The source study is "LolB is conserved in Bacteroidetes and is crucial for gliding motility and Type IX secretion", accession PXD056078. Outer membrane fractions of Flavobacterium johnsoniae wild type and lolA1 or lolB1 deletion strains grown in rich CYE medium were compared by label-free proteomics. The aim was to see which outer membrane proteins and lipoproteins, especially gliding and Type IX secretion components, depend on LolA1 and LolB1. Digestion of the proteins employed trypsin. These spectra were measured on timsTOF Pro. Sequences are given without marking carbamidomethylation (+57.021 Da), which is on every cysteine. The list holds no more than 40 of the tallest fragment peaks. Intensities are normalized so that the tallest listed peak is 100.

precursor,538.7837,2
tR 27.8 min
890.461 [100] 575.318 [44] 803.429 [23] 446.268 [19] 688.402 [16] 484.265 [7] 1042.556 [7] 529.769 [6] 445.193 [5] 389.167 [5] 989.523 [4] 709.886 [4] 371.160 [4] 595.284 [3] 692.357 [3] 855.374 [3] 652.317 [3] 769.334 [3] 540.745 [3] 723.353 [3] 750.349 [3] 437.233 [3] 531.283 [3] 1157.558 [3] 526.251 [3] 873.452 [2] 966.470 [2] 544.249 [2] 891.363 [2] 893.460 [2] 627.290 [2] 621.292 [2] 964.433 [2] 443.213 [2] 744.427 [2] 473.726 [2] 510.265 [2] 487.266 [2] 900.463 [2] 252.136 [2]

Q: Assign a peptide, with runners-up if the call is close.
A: SVSDIESIAR
Est. probability: 0.99

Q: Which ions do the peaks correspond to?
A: 890.46 y8, 575.32 y5, 803.43 y7, 446.27 y4, 688.40 y6, 445.19 int SDIE, 389.17 b4, 989.52 y9, 371.16 b4-H2O